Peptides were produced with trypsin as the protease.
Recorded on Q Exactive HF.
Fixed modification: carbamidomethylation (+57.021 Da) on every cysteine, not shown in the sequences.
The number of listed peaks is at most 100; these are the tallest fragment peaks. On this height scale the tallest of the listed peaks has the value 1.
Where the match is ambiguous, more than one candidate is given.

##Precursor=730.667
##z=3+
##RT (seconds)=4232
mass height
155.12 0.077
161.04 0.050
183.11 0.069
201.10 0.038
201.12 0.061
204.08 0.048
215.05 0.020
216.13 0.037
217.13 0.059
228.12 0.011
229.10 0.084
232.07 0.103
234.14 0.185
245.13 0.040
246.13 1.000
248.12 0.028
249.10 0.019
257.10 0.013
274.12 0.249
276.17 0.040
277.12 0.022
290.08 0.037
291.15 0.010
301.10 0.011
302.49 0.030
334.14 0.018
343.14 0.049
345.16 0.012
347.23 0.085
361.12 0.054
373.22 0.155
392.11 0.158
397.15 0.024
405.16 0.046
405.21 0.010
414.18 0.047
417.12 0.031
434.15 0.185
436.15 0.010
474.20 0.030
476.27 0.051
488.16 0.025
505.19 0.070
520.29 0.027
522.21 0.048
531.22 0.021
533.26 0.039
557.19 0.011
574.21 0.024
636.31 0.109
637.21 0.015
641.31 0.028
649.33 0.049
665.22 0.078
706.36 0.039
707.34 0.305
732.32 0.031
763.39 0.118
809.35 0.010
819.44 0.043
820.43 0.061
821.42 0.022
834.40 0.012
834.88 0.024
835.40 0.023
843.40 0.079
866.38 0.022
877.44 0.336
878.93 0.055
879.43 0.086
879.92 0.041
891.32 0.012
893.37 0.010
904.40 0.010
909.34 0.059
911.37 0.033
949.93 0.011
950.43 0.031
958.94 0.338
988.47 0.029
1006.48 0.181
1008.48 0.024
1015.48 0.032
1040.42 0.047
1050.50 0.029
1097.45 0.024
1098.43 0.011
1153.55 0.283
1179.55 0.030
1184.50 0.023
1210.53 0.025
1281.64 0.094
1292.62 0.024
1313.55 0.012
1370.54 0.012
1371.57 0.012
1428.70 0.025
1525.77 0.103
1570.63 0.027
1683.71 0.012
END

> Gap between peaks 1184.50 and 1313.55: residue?
The step is 129.05; glutamate (E) has residue mass 129.04 and matches it.

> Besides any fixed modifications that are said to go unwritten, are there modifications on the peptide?
No modification to report.

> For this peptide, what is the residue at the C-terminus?
Lysine, i.e. K.

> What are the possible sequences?
- CLCACPFKFEGIACEISK - secure

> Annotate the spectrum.
183.11 -> internal IS-H2O; 201.12 -> internal IS; 204.08 -> internal CA-CO; 216.13 -> y2-H2O; 217.13 -> internal PF-CO; 232.07 -> internal CA; 234.14 -> y2; 245.13 -> internal PF; 246.13 -> a2; 274.12 -> b2; 276.17 -> internal FK; 277.12 -> internal FE; 290.08 -> internal CE; 345.16 -> internal LCA; 347.23 -> y3; 361.12 -> internal ACE; 373.22 -> internal PFK; 392.11 -> internal CAC; 405.16 -> internal CPF; 405.21 -> internal KFE; 434.15 -> b3; 474.20 -> internal IACE; 476.27 -> y4; 505.19 -> b4; 520.29 -> internal PFKF; 649.33 -> internal PFKFE; 665.22 -> b5; 706.36 -> internal PFKFEG; 707.34 -> y6; 763.39 -> y13^2+; 834.40 -> y14-H2O^2+; 834.88 -> y14-NH3^2+; 843.40 -> y14^2+; 877.44 -> y8; 878.93 -> y15^2+; 879.43 -> y15^2+ 13C; 909.34 -> b7; 949.93 -> y16-H2O^2+; 950.43 -> y16-NH3^2+; 958.94 -> y16^2+; 988.47 -> y9-H2O; 1006.48 -> y9; 1015.48 -> y17^2+; 1153.55 -> y10; 1184.50 -> b9; 1281.64 -> y11; 1313.55 -> b10; 1428.70 -> y12; 1525.77 -> y13

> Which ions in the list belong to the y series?
y2, y3, y4, y6, y8, y9, y10, y11, y12, y13, y14, y15, y16 and y17.